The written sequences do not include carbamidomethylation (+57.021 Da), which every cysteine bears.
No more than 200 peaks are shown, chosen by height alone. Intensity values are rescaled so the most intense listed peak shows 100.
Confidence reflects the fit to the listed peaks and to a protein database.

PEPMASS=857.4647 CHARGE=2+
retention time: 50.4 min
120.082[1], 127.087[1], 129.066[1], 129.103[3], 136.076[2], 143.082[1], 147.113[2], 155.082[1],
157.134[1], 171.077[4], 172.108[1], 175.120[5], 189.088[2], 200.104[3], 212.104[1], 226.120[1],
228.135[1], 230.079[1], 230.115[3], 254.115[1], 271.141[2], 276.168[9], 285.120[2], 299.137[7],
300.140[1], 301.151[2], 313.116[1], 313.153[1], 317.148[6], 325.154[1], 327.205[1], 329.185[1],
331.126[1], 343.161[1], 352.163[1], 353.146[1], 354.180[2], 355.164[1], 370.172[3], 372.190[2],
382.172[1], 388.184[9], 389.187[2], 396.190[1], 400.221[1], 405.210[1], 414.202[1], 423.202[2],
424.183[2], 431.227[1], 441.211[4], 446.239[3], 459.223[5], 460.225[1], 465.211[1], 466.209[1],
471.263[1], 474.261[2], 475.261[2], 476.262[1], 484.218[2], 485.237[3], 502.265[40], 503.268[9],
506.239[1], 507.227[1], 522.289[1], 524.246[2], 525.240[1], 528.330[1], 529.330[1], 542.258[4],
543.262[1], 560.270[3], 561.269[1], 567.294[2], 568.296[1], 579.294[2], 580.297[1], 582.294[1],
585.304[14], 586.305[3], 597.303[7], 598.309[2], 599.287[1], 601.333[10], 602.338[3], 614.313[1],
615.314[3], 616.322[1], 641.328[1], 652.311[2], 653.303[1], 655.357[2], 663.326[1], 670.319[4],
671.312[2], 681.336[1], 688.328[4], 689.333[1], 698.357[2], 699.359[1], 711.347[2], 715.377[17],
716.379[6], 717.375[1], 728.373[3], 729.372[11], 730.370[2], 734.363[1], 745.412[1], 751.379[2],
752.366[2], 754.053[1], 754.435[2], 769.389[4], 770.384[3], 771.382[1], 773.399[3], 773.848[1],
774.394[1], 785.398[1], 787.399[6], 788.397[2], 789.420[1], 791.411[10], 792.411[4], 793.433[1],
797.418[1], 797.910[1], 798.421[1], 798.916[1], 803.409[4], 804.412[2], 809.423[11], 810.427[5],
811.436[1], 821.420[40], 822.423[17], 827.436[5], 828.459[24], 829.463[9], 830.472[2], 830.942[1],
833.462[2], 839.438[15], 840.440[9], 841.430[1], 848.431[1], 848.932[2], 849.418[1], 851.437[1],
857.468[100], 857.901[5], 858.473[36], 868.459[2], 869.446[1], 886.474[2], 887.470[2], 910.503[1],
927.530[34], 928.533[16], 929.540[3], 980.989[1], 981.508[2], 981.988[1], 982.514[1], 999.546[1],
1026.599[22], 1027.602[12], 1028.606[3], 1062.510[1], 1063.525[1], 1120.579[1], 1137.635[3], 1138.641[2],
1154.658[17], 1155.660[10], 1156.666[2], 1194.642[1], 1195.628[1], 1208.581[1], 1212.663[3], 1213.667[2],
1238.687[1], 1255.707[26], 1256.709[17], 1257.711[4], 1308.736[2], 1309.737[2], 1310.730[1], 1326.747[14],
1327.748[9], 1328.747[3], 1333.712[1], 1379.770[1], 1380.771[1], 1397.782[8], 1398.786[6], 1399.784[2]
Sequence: STQAATQVVLNVPETR, probability 99%
Theoretical neutral mass: 1712.9057 Da
Precursor error: +5.3 ppm
Bonds covered: 14 of 15
Source protein: Mitochondrial-processing peptidase subunit beta (PMPCB, O75439)
Measured neutral mass: 1712.915 Da
Residues the ladder does not order: S1-T2
Ions assigned: 143.082 [int(AA)]; 171.077 [b2-H2O]; 172.108 [int(QA-CO)]; 175.120 [y1]; 189.088 [b2]; 200.104 [int(QA)]; 212.104 [int(TQ-H2O)]; 228.135 [int(QV)]; 230.115 [int(TQ)]; 271.141 [int(QAA)]; 276.168 [y2]; 299.137 [b3-H2O]; 300.140 [b3-H2O 13C]; 301.151 [int(TQA)]; 317.148 [b3]; 327.205 [int(QVV)]; 329.185 [int(TQV)]; 370.172 [b4-H2O]; 372.190 [int(TQAA)]; 388.184 [b4]; 389.187 [b4 13C]; 400.221 [int(ATQV)]; 405.210 [y3]; 431.227 [a5]; 441.211 [b5-H2O]; 459.223 [b5]; 460.225 [b5 13C]; 485.237 [y4-NH3]; 502.265 [y4]; 503.268 [y4 13C]; 542.258 [b6-H2O]; 543.262 [b6-H2O 13C]; 560.270 [b6]; 561.269 [b6 13C]; 601.333 [y5]; 602.338 [y5 13C]; 655.357 [y12-NH3(2+)]; 670.319 [b7-H2O]; 688.328 [b7]; 689.333 [b7 13C]; 698.357 [y6-NH3]; 699.359 [y6-NH3 13C]; 715.377 [y6]; 716.379 [y6 13C]; 769.389 [b8-H2O]; 787.399 [b8]; 788.397 [b8 13C]; 828.459 [y7]; 829.463 [y7 13C]; 830.472 [y7 13C2]; 857.468 [prec(2+)]; 858.473 [a9]; 868.459 [b9-H2O]; 869.446 [b9-NH3]; 886.474 [b9]; 887.470 [b9 13C]; 910.503 [y8-NH3]; 927.530 [y8]; 928.533 [y8 13C]; 929.540 [y8 13C2]; 999.546 [b10]; 1026.599 [y9]; 1027.602 [y9 13C]; 1028.606 [y9 13C2]; 1137.635 [y10-NH3]; 1138.641 [y10-NH3 13C]; 1154.658 [y10]; 1155.660 [y10 13C]; 1156.666 [y10 13C2]; 1195.628 [b12-NH3]; 1212.663 [b12]; 1213.667 [b12 13C]; 1238.687 [y11-NH3]; 1255.707 [y11]; 1256.709 [y11 13C]; 1257.711 [y11 13C2]; 1308.736 [y12-H2O]; 1309.737 [y12-H2O 13C]; 1310.730 [y12-H2O 13C2]; 1326.747 [y12]; 1327.748 [y12 13C]; 1328.747 [y12 13C2]; 1379.770 [y13-H2O]; 1380.771 [y13-H2O 13C]; 1397.782 [y13]; 1398.786 [y13 13C]; 1399.784 [y13 13C2]

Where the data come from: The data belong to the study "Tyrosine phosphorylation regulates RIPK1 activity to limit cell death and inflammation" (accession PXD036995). The sample originates from Homo sapiens. Enzyme: trypsin. Measured on Orbitrap Fusion (HCD).